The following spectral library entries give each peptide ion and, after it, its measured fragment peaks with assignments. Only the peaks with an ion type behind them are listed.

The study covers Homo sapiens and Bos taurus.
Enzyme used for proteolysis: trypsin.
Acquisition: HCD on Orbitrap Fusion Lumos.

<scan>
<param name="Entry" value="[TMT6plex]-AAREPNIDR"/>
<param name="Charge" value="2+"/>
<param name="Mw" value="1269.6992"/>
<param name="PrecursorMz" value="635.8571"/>
<peak_mz>1096.595 1079.570 868.484 851.458 725.359 657.388 640.362 629.393 627.345 626.852 614.326 596.314 548.801 528.345 511.319 440.214 372.245 301.207 273.212 273.119 230.170 175.119 158.092</peak_mz>
<rel_int>25 8 9 18 7 7 32 7 36 13 22 5 10 6 11 5 7 13 7 8 100 62 5</rel_int>
<assignment>"b8" "b8-NH3" "b6" "b6-NH3" "y6-H2O" "b4" "b4-NH3" "a4" "parent-NH3++" "parent-H2O++" "y5" "y5-H2O" "b8++" "b3" "b3-NH3" "internal PNID" "b2" "b1" "a1" "y2-NH3" "intact tag" "y1" "y1-NH3"</assignment>
</scan>
P(correct): 0.99

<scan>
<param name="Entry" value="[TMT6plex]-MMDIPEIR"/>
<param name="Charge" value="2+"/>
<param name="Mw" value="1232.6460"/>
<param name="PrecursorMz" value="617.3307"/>
<peak_mz>946.458 918.463 873.450 817.416 742.410 720.363 692.367 627.383 607.279 514.299 497.273 492.252 361.211 340.187 333.216 288.203 271.177 243.134 230.170 227.103 199.108 175.119 158.092</peak_mz>
<rel_int>21 5 8 4 4 38 6 55 100 11 16 9 18 4 7 55 11 4 46 13 4 32 5</rel_int>
<assignment>"b6" "a6" "y7" "b5" "y6" "b4" "a4" "y5" "b3" "y4" "y4-NH3" "b2" "b1" "internal IPE" "a1" "y2" "y2-NH3" "internal EI" "intact tag" "internal PE" "internal PE-CO" "y1" "y1-NH3"</assignment>
</scan>
P(correct): 0.99

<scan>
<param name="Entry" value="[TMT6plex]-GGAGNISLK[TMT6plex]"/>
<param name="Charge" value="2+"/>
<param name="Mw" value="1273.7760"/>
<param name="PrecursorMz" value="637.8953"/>
<peak_mz>988.598 931.577 899.515 881.504 871.520 860.539 803.519 786.431 768.420 758.435 699.399 689.476 671.404 629.385 586.315 576.392 558.321 489.360 472.272 415.251 387.256 376.276 344.213 316.218 287.192 259.197 230.170</peak_mz>
<rel_int>7 8 18 6 13 9 7 42 11 4 25 12 33 8 75 39 11 19 13 13 11 54 13 6 11 6 100</rel_int>
<assignment>"y8" "y7" "b8" "b8-H2O" "a8" "y6" "y5" "b7" "b7-H2O" "a7" "b6" "y4" "a6" "parent-NH3++" "b5" "y3" "a5" "y2" "b4" "b3" "a3" "y1" "b2" "a2" "b1" "a1" "intact tag"</assignment>
</scan>
P(correct): 0.99

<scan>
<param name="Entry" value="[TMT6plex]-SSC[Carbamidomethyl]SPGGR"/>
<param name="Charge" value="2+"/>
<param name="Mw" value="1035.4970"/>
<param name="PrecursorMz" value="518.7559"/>
<peak_mz>862.393 834.400 805.370 720.310 651.297 633.283 623.303 564.265 536.271 509.751 473.251 404.235 386.215 369.188 317.202 289.207 272.135 232.141 230.170 215.114 175.119 158.092 112.087</peak_mz>
<rel_int>10 10 21 36 100 22 55 48 17 16 34 16 41 57 27 22 19 10 89 12 70 29 9</rel_int>
<assignment>"b7" "a7" "b6" "y7" "b4" "y6" "a4" "b3" "a3" "parent-H2O++" "y5" "b2" "y4" "y4-NH3" "b1" "a1" "y3-NH3" "y2" "intact tag" "y2-NH3" "y1" "y1-NH3" "imm. R-NH3"</assignment>
</scan>
P(correct): 0.99

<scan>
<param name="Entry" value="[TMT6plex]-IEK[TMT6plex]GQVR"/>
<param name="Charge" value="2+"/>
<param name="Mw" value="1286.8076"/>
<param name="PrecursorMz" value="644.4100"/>
<peak_mz>1014.634 945.568 928.538 886.577 816.526 635.898 507.822 472.297 459.267 443.792 343.254 315.260 274.188 230.170 175.119 158.092</peak_mz>
<rel_int>8 8 4 5 9 26 7 14 5 3 10 8 4 100 17 4</rel_int>
<assignment>"b5" "y6" "y6-NH3" "b4" "y5" "parent-NH3++" "b5++" "b2" "y4" "b4++" "b1" "a1" "y2" "intact tag" "y1" "y1-NH3"</assignment>
</scan>
P(correct): 0.98

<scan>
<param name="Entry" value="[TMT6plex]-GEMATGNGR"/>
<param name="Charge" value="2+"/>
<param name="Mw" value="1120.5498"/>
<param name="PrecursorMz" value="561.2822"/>
<peak_mz>890.425 776.383 719.357 706.331 618.313 575.291 547.276 519.280 416.235 403.205 388.240 287.191 232.141 230.170 175.119 158.092</peak_mz>
<rel_int>7 12 8 14 24 8 20 8 27 6 12 7 6 100 24 8</rel_int>
<assignment>"b7" "b6" "b5" "y7" "b4" "y6" "b3" "a3" "b2" "y4" "a2" "b1" "y2" "intact tag" "y1" "y1-NH3"</assignment>
</scan>
P(correct): 0.99